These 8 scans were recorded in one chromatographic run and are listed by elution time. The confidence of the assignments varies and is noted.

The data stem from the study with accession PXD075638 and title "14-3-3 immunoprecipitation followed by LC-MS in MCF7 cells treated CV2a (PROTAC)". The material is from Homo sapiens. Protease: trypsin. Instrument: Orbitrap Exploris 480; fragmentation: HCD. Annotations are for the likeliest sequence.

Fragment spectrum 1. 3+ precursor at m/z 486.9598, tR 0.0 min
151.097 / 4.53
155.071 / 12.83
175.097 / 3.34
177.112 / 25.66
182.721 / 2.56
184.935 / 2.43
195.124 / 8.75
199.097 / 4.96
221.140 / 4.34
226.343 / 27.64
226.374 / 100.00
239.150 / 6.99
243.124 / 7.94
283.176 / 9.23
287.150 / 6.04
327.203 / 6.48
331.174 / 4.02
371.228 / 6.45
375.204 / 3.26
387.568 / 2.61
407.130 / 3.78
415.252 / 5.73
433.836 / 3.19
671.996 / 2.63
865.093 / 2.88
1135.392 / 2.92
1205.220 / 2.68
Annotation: none made
Leading candidate: no reliable match
Measured neutral mass: 1457.858 Da

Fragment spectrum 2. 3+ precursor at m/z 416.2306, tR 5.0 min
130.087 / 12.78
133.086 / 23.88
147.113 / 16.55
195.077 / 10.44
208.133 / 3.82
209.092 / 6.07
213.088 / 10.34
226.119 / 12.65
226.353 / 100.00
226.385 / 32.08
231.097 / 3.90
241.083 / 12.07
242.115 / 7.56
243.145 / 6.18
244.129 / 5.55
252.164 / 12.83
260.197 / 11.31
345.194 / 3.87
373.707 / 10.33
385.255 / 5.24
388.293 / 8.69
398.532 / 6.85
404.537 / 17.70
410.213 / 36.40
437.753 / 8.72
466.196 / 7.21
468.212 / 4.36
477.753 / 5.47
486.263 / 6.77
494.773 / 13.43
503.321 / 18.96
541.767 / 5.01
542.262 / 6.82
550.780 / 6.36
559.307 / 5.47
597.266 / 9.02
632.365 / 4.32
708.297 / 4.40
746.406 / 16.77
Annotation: none made
Leading candidate: none found
Measured neutral mass: 1245.670 Da

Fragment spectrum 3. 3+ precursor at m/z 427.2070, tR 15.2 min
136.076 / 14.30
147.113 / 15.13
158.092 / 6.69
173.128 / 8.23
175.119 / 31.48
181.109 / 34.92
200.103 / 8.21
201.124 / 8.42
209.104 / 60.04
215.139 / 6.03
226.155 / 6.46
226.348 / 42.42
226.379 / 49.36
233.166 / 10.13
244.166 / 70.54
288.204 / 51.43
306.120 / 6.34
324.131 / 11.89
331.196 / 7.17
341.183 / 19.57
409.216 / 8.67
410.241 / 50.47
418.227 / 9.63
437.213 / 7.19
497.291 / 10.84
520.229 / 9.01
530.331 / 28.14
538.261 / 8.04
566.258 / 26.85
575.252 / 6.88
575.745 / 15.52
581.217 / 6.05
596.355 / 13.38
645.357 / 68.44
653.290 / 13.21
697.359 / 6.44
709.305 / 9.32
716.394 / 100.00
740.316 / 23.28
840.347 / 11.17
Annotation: none made
Leading candidate: not identified
Measured neutral mass: 1278.599 Da
Seems to contain ions of: HADLEIR [z=2] - 175.119 = y1, 209.104 = b2, 288.204 = y2, 324.131 = b3, 437.213 = b4, 530.331 = y4, 566.258 = b5, 645.357 = y5, 716.394 = y6

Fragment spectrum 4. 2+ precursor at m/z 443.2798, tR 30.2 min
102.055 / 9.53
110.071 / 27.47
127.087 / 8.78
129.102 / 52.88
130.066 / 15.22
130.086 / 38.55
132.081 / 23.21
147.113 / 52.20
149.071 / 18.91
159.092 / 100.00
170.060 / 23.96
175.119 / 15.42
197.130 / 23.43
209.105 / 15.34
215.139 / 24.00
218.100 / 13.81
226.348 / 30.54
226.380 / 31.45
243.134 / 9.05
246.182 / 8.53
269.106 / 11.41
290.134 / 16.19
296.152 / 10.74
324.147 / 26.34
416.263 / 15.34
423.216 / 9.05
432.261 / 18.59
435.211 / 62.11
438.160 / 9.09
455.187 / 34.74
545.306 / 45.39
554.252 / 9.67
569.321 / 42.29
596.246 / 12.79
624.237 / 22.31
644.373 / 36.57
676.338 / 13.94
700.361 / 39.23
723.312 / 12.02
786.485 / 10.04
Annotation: 175.119 = y1 +R, 416.263 = y3 +QL, 545.306 = y4 +E, 644.373 = y5 +V, 102.055 = immonium E
Leading candidate: KLVEQLR
Confidence: likely
Measured neutral mass: 884.545 Da

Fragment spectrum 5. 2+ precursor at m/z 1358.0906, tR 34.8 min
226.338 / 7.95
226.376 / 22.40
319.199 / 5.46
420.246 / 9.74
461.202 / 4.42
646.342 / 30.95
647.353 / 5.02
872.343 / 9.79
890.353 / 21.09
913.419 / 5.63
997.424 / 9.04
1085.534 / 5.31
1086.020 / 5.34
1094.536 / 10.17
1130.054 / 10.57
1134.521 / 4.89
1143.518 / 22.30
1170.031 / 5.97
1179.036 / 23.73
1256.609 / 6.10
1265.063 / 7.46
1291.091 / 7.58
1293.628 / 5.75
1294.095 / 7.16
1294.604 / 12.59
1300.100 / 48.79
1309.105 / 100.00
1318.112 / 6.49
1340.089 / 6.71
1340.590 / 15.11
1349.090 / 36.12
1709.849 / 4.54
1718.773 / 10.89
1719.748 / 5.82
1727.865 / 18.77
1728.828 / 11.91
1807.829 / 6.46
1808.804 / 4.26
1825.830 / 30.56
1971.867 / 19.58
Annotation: none made
Leading candidate: unidentified
Measured neutral mass: 2714.167 Da

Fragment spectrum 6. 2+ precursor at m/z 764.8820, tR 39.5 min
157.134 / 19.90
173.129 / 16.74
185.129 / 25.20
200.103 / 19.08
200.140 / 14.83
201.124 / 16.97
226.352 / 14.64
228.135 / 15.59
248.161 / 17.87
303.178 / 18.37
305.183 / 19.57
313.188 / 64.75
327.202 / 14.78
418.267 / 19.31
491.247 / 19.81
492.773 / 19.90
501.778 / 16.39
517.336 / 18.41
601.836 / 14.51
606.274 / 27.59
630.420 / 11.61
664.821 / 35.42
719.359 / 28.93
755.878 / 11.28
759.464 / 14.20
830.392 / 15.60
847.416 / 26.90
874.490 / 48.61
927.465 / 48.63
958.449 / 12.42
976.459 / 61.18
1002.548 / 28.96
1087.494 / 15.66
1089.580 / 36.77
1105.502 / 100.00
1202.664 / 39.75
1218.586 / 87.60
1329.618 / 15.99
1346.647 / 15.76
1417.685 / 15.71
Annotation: none made
Leading candidate: no confident match
Measured neutral mass: 1527.749 Da

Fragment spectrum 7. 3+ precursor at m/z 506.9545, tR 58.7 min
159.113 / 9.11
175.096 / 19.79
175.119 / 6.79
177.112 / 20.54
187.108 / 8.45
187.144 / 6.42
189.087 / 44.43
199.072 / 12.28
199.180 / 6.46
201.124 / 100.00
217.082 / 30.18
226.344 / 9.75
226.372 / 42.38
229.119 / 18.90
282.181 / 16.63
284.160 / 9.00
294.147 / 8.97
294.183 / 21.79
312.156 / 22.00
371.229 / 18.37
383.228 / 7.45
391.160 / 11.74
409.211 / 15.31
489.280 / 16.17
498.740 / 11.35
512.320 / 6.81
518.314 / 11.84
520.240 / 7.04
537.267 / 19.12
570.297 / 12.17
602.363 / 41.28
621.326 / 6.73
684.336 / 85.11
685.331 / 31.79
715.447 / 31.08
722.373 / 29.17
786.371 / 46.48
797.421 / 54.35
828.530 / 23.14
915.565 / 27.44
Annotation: 175.119 = y1 +R, 518.314 = y4 +VIM, 512.320 = b4
Leading candidate: RELLFNEVVIMR
Confidence: toss-up
Measured neutral mass: 1517.842 Da
Likely interfering peptide: VSLLLNLSR [z=2] - 187.108 = b2, 489.280 = y4, 602.363 = y5, 715.447 = y6, 828.530 = y7, 915.565 = y8

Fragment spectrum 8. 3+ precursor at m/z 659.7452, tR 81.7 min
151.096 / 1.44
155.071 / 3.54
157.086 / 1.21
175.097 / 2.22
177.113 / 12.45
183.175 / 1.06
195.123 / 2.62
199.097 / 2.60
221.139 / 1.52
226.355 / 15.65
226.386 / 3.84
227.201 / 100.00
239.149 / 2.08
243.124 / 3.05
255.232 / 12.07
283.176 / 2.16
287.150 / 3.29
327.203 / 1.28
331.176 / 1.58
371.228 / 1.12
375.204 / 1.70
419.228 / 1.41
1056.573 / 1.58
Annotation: none made
Leading candidate: no reliable match
Measured neutral mass: 1976.214 Da